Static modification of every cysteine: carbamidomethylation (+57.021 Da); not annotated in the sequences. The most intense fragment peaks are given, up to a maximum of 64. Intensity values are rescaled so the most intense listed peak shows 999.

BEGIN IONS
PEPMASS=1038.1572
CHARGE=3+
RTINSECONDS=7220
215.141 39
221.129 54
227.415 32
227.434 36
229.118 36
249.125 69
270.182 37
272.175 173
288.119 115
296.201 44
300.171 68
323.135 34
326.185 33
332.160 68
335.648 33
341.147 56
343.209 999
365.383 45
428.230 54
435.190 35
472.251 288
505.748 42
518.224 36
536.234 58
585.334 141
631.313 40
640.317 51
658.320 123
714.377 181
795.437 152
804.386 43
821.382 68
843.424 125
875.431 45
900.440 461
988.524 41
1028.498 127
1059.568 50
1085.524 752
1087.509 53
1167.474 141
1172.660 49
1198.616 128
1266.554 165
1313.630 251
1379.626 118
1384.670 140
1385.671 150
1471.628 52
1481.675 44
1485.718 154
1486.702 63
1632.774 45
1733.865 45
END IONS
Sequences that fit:
- WLQTEYGCEVITFTADLGQGEELEPAR [confident, 99%]
Theoretical neutral mass: 3111.4495 Da | Mass error: +0.1 ppm | Bond coverage: 20 of 26 | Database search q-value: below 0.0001 | From protein: Argininosuccinate synthase (argG, A1AZB7) | Protein positions: 24-50 | Taxon: Paracoccus denitrificans | Stretches of unproven order: W1-L2, T4-E5, G7-E9, P25-R27
Annotated peaks: IT internal = 215.14, TF-CO internal = 221.13, EV internal = 229.12, TF internal = 249.13, a2 = 272.18, TAD internal = 288.12, b2 = 300.17, y3-NH3 = 326.19, y3 = 343.21, b3 = 428.23, FTAD internal = 435.19, y4 = 472.25, y9-H2O++ = 505.75, y5 = 585.33, b5-H2O = 640.32, b5 = 658.32, y6 = 714.38, b6 = 821.38, y7 = 843.42, y8 = 900.44, y9 = 1028.50, y10 = 1085.52, b9 = 1167.47, y11 = 1198.62, b10 = 1266.55, y12 = 1313.63, b11 = 1379.63, y13 = 1384.67, y13 13C = 1385.67, y14 = 1485.72, y15 = 1632.77

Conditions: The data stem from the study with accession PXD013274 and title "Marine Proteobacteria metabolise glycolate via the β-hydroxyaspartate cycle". The sample was prepared from Paracoccus denitrificans PD1222. The study asks how marine Proteobacteria assimilate glyoxylate derived from glycolate, and proposes the β-hydroxyaspartate cycle. The proteome of Paracoccus denitrificans grown on glycolate was compared with growth on succinate, with four replicate cultures per carbon source. Mid-exponential cells in minimal medium with succinate or glycolate; SDS lysis with heat and sonication, TCEP reduction, iodoacetamide alkylation, SP3 cleanup, trypsin digestion, C18 desalting; LC-MS/MS on Q Exactive. Experimental condition: strain: PD1222; material: cells; time: mid-exponential phase; extract: SDS lysate, tryptic peptides (SP3). Proteolysis: trypsin. Tandem mass spectra were obtained on Q Exactive.